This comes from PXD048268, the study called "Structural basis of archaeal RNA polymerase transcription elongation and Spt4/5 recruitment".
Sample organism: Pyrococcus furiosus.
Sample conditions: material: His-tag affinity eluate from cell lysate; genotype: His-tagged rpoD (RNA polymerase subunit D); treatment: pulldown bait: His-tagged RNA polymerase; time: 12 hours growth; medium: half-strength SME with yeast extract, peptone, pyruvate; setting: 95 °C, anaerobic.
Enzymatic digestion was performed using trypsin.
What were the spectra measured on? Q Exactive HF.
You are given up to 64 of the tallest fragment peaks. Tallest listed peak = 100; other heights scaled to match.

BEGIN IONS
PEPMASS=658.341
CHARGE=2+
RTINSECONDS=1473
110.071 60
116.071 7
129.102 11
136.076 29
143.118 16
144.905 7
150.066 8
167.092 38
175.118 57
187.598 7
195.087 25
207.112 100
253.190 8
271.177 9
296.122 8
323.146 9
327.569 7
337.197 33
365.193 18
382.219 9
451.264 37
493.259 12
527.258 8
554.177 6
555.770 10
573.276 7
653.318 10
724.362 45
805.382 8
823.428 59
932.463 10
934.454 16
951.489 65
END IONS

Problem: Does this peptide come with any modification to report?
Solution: None to report.

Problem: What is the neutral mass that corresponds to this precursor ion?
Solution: Take the m/z, subtract 1.00728, multiply what remains by 2, and you get 1314.667 Da.

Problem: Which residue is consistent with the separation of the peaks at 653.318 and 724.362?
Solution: A gap of 71.044 fits alanine (A), residue mass 71.037.

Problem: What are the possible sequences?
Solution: GLGHQVASDYLR
Reliability: 0.99
Lower-ranked matches: -

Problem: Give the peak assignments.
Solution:
ion	m/z
y8	951.489
imm H	110.071
y7	823.428
y1	175.118
y6	724.362
internal GH-CO	167.092
y3	451.264
a4	337.197
imm Y	136.076
internal GH	195.087
b4	365.193
y8-NH3	934.454
a2	143.118
y5	653.318
y2-NH3	271.177
internal GHQ	323.146